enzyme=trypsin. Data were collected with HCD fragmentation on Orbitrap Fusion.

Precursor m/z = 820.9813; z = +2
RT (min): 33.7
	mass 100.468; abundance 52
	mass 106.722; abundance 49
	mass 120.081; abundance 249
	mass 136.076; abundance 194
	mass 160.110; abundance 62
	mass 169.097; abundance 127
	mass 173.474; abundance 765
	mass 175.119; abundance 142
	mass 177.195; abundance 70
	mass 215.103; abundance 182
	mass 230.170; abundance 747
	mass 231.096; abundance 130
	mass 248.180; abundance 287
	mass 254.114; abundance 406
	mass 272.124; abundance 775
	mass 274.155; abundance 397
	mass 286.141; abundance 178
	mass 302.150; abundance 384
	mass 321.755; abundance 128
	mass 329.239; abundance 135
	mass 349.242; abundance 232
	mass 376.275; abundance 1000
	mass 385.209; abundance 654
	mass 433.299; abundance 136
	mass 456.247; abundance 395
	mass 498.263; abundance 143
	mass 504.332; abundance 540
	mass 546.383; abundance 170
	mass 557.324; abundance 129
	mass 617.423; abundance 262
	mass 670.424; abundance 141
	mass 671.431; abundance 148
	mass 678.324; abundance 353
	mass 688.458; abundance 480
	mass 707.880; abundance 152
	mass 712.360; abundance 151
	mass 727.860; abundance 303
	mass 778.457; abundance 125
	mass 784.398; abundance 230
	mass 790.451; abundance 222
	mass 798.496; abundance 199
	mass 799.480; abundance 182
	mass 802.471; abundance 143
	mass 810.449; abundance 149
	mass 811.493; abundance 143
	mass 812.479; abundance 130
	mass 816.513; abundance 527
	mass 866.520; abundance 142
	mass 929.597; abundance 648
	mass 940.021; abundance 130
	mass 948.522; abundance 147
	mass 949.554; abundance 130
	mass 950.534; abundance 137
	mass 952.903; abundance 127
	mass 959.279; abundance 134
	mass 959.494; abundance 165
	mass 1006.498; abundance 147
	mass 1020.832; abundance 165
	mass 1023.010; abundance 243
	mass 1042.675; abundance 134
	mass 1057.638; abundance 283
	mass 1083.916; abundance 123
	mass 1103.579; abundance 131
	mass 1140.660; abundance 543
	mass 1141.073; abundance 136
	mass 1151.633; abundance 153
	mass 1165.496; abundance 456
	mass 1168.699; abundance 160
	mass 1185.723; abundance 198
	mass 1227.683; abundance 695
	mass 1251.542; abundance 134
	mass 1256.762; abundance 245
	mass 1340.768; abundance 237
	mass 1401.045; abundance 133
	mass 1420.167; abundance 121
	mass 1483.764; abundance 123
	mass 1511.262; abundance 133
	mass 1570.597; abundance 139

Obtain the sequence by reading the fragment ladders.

Charge 2+ and m/z 820.9813 put the neutral mass of the precursor at 1639.948 Da.

y series | from C-terminus | start H2O + H+ (19.018):
y1 376.275: +357.257 = K(+229.16)
y2 504.332: +128.057 = Q
y3 617.423: +113.091 = L/I
y4 688.458: +71.035 = A
y5 816.513: +128.055 = Q
y6 929.597: +113.084 = L/I
y7 1057.638: +128.041 = Q
From the last y ion to the intact peptide (MH+): 583.32 = a gap that this step does not resolve

b series, read from the N-terminus, starting from a proton (1.007):
b ion 272.124: +271.117 = perhaps D + R (order unknown)
b ion 385.209: +113.085 = L/I
b ion 456.247: +71.038 = A
b ion 712.360: +256.113 = tentatively Q + Q

The complement of y 1057.638 lies 128.08 from b 456.247: Q

From these steps alone: (271.117 Da)LAQQLQALQK(tmt). Read L as L or I.

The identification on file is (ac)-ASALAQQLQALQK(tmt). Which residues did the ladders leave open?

The gap of 271.117 is (ac)-ASA, calculated 271.117.
Calculated mass 1639.946 Da; observed 1639.948 Da.

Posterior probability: 99%
Interpreted peaks:
230.170 → intact tag
254.114 → b3-H2O
272.124 → b3
376.275 → y1
385.209 → b4
456.247 → b5
498.263 → int QQLQ
504.332 → y2
617.423 → y3
671.431 → y4-NH3
688.458 → y4
712.360 → b7
799.480 → y5-NH3
812.479 → precursor-NH3(2+)
816.513 → y5
929.597 → y6
1057.638 → y7
1168.699 → y8-NH3
1185.723 → y8
1256.762 → y9